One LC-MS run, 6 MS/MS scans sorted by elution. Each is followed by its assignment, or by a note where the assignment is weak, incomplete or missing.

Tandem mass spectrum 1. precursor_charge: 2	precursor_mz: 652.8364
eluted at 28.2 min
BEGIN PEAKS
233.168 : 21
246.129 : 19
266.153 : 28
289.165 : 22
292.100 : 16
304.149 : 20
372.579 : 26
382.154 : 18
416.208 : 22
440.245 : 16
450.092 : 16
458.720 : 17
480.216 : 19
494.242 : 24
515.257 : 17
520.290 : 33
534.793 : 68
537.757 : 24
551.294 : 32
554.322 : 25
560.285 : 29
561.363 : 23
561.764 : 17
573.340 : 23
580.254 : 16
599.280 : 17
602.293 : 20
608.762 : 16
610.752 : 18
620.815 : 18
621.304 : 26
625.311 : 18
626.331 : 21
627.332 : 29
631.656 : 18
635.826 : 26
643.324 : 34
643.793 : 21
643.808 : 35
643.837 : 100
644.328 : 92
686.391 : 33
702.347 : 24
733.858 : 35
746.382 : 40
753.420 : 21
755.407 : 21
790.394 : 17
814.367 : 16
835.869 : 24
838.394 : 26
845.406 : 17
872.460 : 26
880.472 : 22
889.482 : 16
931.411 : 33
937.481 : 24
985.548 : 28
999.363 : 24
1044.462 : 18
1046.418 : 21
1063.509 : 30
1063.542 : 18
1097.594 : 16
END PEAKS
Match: M[Oxidation]ATLN[Deamidated]ANVQVAR [20%] / M[Oxidation]ATLNANVQ[Deamidated]VAR [10%]
Peaks accounted for under the best match:
BEGIN PEAKS
233.168 : 21 ?
246.129 : 19 ?
266.153 : 28 ?
289.165 : 22 ?
292.100 : 16 ?
304.149 : 20 ?
372.579 : 26 ?
382.154 : 18 ?
416.208 : 22 ?
440.245 : 16 ?
450.092 : 16 ?
458.720 : 17 ?
480.216 : 19 ?
494.242 : 24 ?
515.257 : 17 ?
520.290 : 33 ?
534.793 : 68 y10-18^2
537.757 : 24 ?
551.294 : 32 ?
554.322 : 25 ?
560.285 : 29 ?
561.363 : 23 ?
561.764 : 17 ?
573.340 : 23 ?
580.254 : 16 ?
599.280 : 17 ?
602.293 : 20 ?
608.762 : 16 ?
610.752 : 18 ?
620.815 : 18 ?
621.304 : 26 ?
625.311 : 18 ?
626.331 : 21 ?
627.332 : 29 ?
631.656 : 18 ?
635.826 : 26 ?
643.324 : 34 ?
643.793 : 21 ?
643.808 : 35 ?
643.837 : 100 prec-18^2
644.328 : 92 prec-17^2
686.391 : 33 y6
702.347 : 24 ?
733.858 : 35 ?
746.382 : 40 ?
753.420 : 21 ?
755.407 : 21 ?
790.394 : 17 ?
814.367 : 16 b8-18
835.869 : 24 ?
838.394 : 26 ?
845.406 : 17 ?
872.460 : 26 y8
880.472 : 22 ?
889.482 : 16 ?
931.411 : 33 ?
937.481 : 24 ?
985.548 : 28 y9
999.363 : 24 ?
1044.462 : 18 ?
1046.418 : 21 ?
1063.509 : 30 ?
1063.542 : 18 ?
1097.594 : 16 ?
END PEAKS

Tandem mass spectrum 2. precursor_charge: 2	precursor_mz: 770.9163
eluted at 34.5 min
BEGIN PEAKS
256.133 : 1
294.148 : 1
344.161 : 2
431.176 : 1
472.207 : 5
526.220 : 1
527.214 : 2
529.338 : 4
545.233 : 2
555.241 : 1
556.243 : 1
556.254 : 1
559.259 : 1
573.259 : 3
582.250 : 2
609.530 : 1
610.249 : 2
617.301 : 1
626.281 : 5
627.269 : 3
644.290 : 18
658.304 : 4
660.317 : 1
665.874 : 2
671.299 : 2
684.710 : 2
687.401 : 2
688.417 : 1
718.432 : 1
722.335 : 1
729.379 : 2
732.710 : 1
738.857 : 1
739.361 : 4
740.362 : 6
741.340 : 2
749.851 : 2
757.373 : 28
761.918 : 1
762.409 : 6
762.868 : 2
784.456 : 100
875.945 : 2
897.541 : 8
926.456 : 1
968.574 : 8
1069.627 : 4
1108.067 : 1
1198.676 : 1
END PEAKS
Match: VNEETAIPASPSVVK [99%]
Theoretical neutral mass: 1539.8144 Da | Explained intensity: 81% | Protein match: Polymeric immunoglobulin receptor (PIGR, P81265) | Location: 345-359
Peaks accounted for:
BEGIN PEAKS
256.133 : 1 ?
294.148 : 1 ?
344.161 : 2 ?
431.176 : 1 internal EETA
472.207 : 5 b4
526.220 : 1 ?
527.214 : 2 ?
529.338 : 4 y5
545.233 : 2 ?
555.241 : 1 b5-18
556.243 : 1 ?
556.254 : 1 ?
559.259 : 1 ?
573.259 : 3 b5
582.250 : 2 ?
609.530 : 1 ?
610.249 : 2 ?
617.301 : 1 ?
626.281 : 5 b6-18
627.269 : 3 b6-17
644.290 : 18 b6
658.304 : 4 ?
660.317 : 1 ?
665.874 : 2 ?
671.299 : 2 ?
684.710 : 2 ?
687.401 : 2 y7
688.417 : 1 ?
718.432 : 1 ?
722.335 : 1 ?
729.379 : 2 a7
732.710 : 1 ?
738.857 : 1 ?
739.361 : 4 b7-18
740.362 : 6 ?
741.340 : 2 ?
749.851 : 2 ?
757.373 : 28 b7
761.918 : 1 prec-18^2
762.409 : 6 prec-17^2
762.868 : 2 ?
784.456 : 100 y8
875.945 : 2 ?
897.541 : 8 y9
926.456 : 1 ?
968.574 : 8 y10
1069.627 : 4 y11
1108.067 : 1 ?
1198.676 : 1 y12
END PEAKS

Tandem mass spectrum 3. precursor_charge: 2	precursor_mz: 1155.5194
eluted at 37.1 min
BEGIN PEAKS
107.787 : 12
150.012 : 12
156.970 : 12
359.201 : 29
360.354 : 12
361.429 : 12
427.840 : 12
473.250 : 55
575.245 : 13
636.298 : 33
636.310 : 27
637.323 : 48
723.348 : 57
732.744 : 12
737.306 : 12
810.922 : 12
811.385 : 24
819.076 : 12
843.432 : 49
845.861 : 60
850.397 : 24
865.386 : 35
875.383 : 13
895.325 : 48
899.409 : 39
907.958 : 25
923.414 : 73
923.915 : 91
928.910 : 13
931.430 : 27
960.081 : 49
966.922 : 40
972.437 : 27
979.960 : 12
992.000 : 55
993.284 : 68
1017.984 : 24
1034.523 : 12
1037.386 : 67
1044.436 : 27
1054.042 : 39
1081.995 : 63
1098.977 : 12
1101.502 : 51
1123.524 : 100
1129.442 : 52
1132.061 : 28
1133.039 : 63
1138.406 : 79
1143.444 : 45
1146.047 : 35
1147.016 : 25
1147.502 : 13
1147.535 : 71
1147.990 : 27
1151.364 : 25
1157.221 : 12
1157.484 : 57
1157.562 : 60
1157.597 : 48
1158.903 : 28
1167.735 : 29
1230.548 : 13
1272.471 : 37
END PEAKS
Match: LYTSPTW[Oxidation]SQSVM[Oxidation]SSSYNPSR [35%]
Peaks accounted for:
BEGIN PEAKS
107.787 : 12 ?
150.012 : 12 ?
156.970 : 12 ?
359.201 : 29 y3
360.354 : 12 ?
361.429 : 12 ?
427.840 : 12 ?
473.250 : 55 y4
575.245 : 13 ?
636.298 : 33 ?
636.310 : 27 y5
637.323 : 48 ?
723.348 : 57 y6
732.744 : 12 ?
737.306 : 12 ?
810.922 : 12 ?
811.385 : 24 ?
819.076 : 12 ?
843.432 : 49 ?
845.861 : 60 ?
850.397 : 24 ?
865.386 : 35 ?
875.383 : 13 ?
895.325 : 48 ?
899.409 : 39 ?
907.958 : 25 ?
923.414 : 73 y16^2
923.915 : 91 y16^2 13C
928.910 : 13 ?
931.430 : 27 ?
960.081 : 49 ?
966.922 : 40 y17^2
972.437 : 27 ?
979.960 : 12 ?
992.000 : 55 ?
993.284 : 68 ?
1017.984 : 24 ?
1034.523 : 12 ?
1037.386 : 67 ?
1044.436 : 27 y9
1054.042 : 39 ?
1081.995 : 63 ?
1098.977 : 12 y19^2
1101.502 : 51 ?
1123.524 : 100 prec-64^2
1129.442 : 52 ?
1132.061 : 28 ?
1133.039 : 63 ?
1138.406 : 79 ?
1143.444 : 45 ?
1146.047 : 35 ?
1147.016 : 25 prec-17^2
1147.502 : 13 ?
1147.535 : 71 ?
1147.990 : 27 ?
1151.364 : 25 ?
1157.221 : 12 ?
1157.484 : 57 ?
1157.562 : 60 ?
1157.597 : 48 ?
1158.903 : 28 ?
1167.735 : 29 ?
1230.548 : 13 y11
1272.471 : 37 ?
END PEAKS

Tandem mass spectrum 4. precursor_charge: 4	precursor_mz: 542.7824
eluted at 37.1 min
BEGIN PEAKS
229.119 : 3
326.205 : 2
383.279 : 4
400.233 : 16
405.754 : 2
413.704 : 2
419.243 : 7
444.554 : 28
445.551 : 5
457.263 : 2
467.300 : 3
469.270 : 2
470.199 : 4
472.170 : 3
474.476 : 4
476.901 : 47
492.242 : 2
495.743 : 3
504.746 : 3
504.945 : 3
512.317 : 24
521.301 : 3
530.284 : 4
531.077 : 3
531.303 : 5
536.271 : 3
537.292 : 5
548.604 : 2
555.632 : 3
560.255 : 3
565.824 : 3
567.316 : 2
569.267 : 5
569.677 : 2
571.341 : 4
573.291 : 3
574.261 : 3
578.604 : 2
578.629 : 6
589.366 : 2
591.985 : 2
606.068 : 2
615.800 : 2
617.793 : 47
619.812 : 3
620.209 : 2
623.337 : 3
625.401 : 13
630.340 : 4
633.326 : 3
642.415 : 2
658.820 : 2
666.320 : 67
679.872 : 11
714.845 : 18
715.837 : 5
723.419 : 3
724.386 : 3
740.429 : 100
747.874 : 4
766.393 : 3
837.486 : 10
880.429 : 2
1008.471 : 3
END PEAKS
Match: RLLELDPPPEQDVEHPGAR [99%]
Theoretical neutral mass: 2167.1022 Da | Explained intensity: 74%
Peaks accounted for:
BEGIN PEAKS
229.119 : 3 internal LD
326.205 : 2 ?
383.279 : 4 b3
400.233 : 16 y4
405.754 : 2 ?
413.704 : 2 ?
419.243 : 7 b7^2
444.554 : 28 y12^3
445.551 : 5 ?
457.263 : 2 ?
467.300 : 3 ?
469.270 : 2 ?
470.199 : 4 ?
472.170 : 3 ?
474.476 : 4 ?
476.901 : 47 y13^3
492.242 : 2 ?
495.743 : 3 y9-18^2
504.746 : 3 y9^2
504.945 : 3 ?
512.317 : 24 b4
521.301 : 3 ?
530.284 : 4 ?
531.077 : 3 ?
531.303 : 5 ?
536.271 : 3 ?
537.292 : 5 y5
548.604 : 2 ?
555.632 : 3 ?
560.255 : 3 y10-18^2
565.824 : 3 ?
567.316 : 2 ?
569.267 : 5 y10^2
569.677 : 2 ?
571.341 : 4 ?
573.291 : 3 ?
574.261 : 3 ?
578.604 : 2 ?
578.629 : 6 ?
589.366 : 2 ?
591.985 : 2 ?
606.068 : 2 ?
615.800 : 2 ?
617.793 : 47 y11^2
619.812 : 3 ?
620.209 : 2 ?
623.337 : 3 ?
625.401 : 13 b5
630.340 : 4 ?
633.326 : 3 ?
642.415 : 2 ?
658.820 : 2 ?
666.320 : 67 y6
679.872 : 11 ?
714.845 : 18 y13^2
715.837 : 5 ?
723.419 : 3 ?
724.386 : 3 ?
740.429 : 100 b6
747.874 : 4 ?
766.393 : 3 ?
837.486 : 10 b7
880.429 : 2 y8
1008.471 : 3 y9
END PEAKS

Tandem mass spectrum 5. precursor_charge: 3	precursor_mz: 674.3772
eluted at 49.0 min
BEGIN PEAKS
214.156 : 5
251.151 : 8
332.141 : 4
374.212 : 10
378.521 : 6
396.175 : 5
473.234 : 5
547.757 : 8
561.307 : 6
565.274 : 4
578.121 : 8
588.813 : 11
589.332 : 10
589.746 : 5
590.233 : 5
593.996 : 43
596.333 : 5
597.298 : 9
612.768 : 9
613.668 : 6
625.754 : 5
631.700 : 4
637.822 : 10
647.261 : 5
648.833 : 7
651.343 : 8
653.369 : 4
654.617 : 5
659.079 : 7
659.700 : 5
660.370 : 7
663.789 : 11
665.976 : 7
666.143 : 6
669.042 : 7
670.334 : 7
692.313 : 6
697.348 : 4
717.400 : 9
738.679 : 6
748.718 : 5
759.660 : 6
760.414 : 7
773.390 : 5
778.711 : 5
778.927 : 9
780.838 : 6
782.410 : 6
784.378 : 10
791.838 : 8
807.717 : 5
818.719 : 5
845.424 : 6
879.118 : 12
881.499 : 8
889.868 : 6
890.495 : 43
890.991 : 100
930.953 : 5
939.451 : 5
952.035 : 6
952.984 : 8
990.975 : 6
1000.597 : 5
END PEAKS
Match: [Carbamidomethyl]-ALPQHLKPFETLLSQNK [30%]
Peaks accounted for:
BEGIN PEAKS
214.156 : 5 a2
251.151 : 8 ?
332.141 : 4 ?
374.212 : 10 ?
378.521 : 6 ?
396.175 : 5 ?
473.234 : 5 ?
547.757 : 8 ?
561.307 : 6 ?
565.274 : 4 ?
578.121 : 8 ?
588.813 : 11 y10^2
589.332 : 10 y5
589.746 : 5 ?
590.233 : 5 ?
593.996 : 43 y15^3
596.333 : 5 ?
597.298 : 9 ?
612.768 : 9 ?
613.668 : 6 ?
625.754 : 5 ?
631.700 : 4 ?
637.822 : 10 ?
647.261 : 5 ?
648.833 : 7 ?
651.343 : 8 b11-18^2
653.369 : 4 ?
654.617 : 5 ?
659.079 : 7 ?
659.700 : 5 ?
660.370 : 7 b11^2
663.789 : 11 ?
665.976 : 7 ?
666.143 : 6 ?
669.042 : 7 ?
670.334 : 7 ?
692.313 : 6 ?
697.348 : 4 ?
717.400 : 9 b6
738.679 : 6 ?
748.718 : 5 ?
759.660 : 6 ?
760.414 : 7 ?
773.390 : 5 ?
778.711 : 5 ?
778.927 : 9 ?
780.838 : 6 ?
782.410 : 6 ?
784.378 : 10 ?
791.838 : 8 ?
807.717 : 5 ?
818.719 : 5 ?
845.424 : 6 ?
879.118 : 12 ?
881.499 : 8 y15-18^2
889.868 : 6 ?
890.495 : 43 y15^2
890.991 : 100 ?
930.953 : 5 ?
939.451 : 5 ?
952.035 : 6 ?
952.984 : 8 ?
990.975 : 6 ?
1000.597 : 5 ?
END PEAKS

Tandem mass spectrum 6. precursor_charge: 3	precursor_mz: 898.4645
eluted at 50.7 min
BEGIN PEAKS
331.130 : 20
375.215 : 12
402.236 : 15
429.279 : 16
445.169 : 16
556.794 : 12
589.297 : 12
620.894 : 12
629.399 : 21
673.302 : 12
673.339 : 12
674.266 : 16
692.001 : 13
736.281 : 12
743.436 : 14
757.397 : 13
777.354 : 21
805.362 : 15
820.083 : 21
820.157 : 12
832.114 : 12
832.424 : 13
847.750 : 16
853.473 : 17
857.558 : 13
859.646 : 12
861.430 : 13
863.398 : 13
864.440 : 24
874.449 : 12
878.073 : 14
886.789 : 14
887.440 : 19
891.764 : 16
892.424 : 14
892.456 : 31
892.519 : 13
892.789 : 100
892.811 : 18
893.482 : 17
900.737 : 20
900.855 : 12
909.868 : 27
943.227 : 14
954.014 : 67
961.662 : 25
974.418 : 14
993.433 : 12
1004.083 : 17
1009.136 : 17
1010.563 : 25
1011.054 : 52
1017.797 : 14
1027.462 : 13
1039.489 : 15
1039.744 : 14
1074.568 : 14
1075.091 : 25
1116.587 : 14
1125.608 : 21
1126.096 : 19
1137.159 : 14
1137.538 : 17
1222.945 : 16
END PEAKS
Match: SNENTQLNSNNGYLSTVTIKIPASK [75%]
Peaks accounted for:
BEGIN PEAKS
331.130 : 20 b3
375.215 : 12 ?
402.236 : 15 y4
429.279 : 16 y8^2
445.169 : 16 b4
556.794 : 12 ?
589.297 : 12 ?
620.894 : 12 ?
629.399 : 21 y12^2
673.302 : 12 ?
673.339 : 12 ?
674.266 : 16 b6
692.001 : 13 ?
736.281 : 12 ?
743.436 : 14 ?
757.397 : 13 ?
777.354 : 21 ?
805.362 : 15 ?
820.083 : 21 ?
820.157 : 12 ?
832.114 : 12 ?
832.424 : 13 ?
847.750 : 16 ?
853.473 : 17 y16^2
857.558 : 13 y8
859.646 : 12 ?
861.430 : 13 ?
863.398 : 13 ?
864.440 : 24 ?
874.449 : 12 ?
878.073 : 14 ?
886.789 : 14 ?
887.440 : 19 ?
891.764 : 16 ?
892.424 : 14 ?
892.456 : 31 prec-18^3
892.519 : 13 ?
892.789 : 100 prec-17^3
892.811 : 18 ?
893.482 : 17 ?
900.737 : 20 ?
900.855 : 12 ?
909.868 : 27 ?
943.227 : 14 ?
954.014 : 67 y18^2
961.662 : 25 ?
974.418 : 14 ?
993.433 : 12 ?
1004.083 : 17 ?
1009.136 : 17 ?
1010.563 : 25 y19^2
1011.054 : 52 ?
1017.797 : 14 ?
1027.462 : 13 ?
1039.489 : 15 ?
1039.744 : 14 ?
1074.568 : 14 y20^2
1075.091 : 25 ?
1116.587 : 14 y21-17^2
1125.608 : 21 ?
1126.096 : 19 ?
1137.159 : 14 ?
1137.538 : 17 ?
1222.945 : 16 ?
END PEAKS

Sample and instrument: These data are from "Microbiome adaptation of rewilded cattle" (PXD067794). The material is from Bos taurus. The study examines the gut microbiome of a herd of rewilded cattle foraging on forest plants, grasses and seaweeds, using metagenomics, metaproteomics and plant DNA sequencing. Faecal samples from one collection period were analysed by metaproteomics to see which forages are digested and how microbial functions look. Sample details: material: feces; setting: rewilded free-ranging herd, forest and coastal foraging; extract: microbial cell protein, in-gel tryptic digest. Proteolysis: trypsin. The instrument used was timsTOF Pro.